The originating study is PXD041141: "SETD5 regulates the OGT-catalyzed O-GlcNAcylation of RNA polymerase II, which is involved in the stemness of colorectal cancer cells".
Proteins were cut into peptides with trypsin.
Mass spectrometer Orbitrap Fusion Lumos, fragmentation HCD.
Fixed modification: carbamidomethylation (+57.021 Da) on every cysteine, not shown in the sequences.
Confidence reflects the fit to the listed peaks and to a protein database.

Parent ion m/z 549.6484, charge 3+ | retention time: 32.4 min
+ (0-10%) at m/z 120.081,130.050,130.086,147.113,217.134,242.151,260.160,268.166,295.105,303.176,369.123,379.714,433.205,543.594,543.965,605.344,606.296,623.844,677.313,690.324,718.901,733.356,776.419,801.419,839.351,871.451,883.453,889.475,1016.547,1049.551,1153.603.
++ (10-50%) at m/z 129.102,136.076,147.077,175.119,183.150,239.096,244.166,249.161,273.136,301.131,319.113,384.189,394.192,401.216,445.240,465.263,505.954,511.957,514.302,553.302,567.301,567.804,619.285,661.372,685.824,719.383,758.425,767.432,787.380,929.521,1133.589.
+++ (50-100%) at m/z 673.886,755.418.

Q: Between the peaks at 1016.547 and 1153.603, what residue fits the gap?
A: The step is 137.056; histidine (H) has residue mass 137.059 and matches it.

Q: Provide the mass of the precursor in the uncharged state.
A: Neutral mass: 1645.923 Da; formula: (m/z − 1.00728) × 3.

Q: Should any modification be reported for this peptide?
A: Negative.

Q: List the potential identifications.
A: {"LPGLIHSPLICTTPK": "99%"}

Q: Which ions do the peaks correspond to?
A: 767.432 (y14++) | 758.425 (y14-H2O++) | 929.521 (y8) | 244.166 (y2) | 465.263 (y8++) | 183.150 (a2) | 511.957 (y14+++) | 719.383 (y6) | 129.102 (y1-H2O) | 1016.547 (y9) | 268.166 (b3) | 606.296 (y5) | 130.086 (y1-NH3) | 543.965 (precursor-NH3+++) | 718.901 (y13++) | 1153.603 (y10) | 147.113 (y1)